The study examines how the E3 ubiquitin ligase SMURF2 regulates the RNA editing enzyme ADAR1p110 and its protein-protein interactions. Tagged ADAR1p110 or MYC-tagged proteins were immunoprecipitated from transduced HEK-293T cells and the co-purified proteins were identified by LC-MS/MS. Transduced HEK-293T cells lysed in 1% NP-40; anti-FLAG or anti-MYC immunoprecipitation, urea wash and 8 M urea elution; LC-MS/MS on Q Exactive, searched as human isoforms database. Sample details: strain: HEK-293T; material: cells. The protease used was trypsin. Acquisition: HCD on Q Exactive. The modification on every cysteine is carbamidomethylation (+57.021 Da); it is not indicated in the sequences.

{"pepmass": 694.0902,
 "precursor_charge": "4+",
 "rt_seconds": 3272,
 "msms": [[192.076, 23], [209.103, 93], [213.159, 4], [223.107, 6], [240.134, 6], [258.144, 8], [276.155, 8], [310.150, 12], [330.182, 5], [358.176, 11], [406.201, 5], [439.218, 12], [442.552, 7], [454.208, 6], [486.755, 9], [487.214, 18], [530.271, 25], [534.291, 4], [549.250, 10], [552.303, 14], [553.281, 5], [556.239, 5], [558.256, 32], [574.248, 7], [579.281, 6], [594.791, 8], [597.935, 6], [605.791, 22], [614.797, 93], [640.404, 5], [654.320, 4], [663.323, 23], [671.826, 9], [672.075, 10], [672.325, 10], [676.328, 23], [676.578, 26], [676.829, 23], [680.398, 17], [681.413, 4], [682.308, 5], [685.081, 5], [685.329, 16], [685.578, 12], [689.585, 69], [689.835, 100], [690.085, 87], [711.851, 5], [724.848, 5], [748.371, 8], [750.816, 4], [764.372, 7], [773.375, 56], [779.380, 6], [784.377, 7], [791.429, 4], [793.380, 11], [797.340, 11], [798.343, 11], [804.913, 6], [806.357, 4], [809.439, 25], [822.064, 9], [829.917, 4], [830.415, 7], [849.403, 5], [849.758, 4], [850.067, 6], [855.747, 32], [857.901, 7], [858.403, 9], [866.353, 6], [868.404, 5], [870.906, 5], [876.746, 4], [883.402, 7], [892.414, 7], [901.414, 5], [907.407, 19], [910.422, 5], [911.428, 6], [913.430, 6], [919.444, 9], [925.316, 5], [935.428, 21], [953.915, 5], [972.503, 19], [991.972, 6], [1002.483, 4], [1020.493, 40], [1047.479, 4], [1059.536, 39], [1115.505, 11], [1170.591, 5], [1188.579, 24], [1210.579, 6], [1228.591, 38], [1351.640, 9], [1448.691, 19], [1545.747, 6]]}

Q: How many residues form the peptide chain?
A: A total of 22 residues.

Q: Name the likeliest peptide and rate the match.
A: AHTCFNRIDIPPYESYEKLYEK
ID confidence: firm

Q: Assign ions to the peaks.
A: 209.103: b2, 258.144: y2-18, 276.155: y2, 310.150: b3, 358.176: internal-PPY, 439.218: y3, 442.552: b11(3+), 486.755: y7(2+), 530.271: y8(2+), 534.291: y4-18, 549.250: b9-18(2+), 552.303: y4, 558.256: b9(2+), 574.248: internal-PPYES, 594.791: y9(2+), 605.791: b10-18(2+), 614.797: b10(2+), 654.320: b11-18(2+), 663.323: b11(2+), 676.328: y10(2+), 676.829: y10(2+) iso1, 680.398: y5, 689.585: precursor-18(4+), 689.835: precursor-17(4+), 690.085: precursor-17(4+) iso1, 711.851: b12(2+), 724.848: y11(2+), 764.372: y12-18(2+), 773.375: y12(2+), 784.377: b13-18(2+), 791.429: y6-18, 793.380: b13(2+), 809.439: y6, 822.064: y19(3+), 829.917: y13(2+), 830.415: y13(2+) iso1, 855.747: y20(3+), 857.901: b14(2+), 858.403: b14(2+) iso1, 892.414: b15-18(2+), 901.414: b15(2+), 972.503: y7, 1047.479: b17(2+), 1059.536: y8, 1115.505: b9, 1188.579: y9, 1210.579: b10-18, 1228.591: b10, 1351.640: y10, 1448.691: y11, 1545.747: y12

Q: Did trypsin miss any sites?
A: Uncut after R7 and K18; total 2.

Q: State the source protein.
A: E3 ubiquitin-protein ligase SMURF1 (SMURF1, Q9HCE7), residues 722 to 743 (not unique: other genes encoding it, 1).

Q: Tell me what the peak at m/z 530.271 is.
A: For m/z 530.271, the assignment is y8(2+): the last 8 residues (SYEKLYEK), charge 2+.

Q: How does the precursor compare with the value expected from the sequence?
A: The deviation from the calculated m/z of 694.0877 is +3.6 ppm.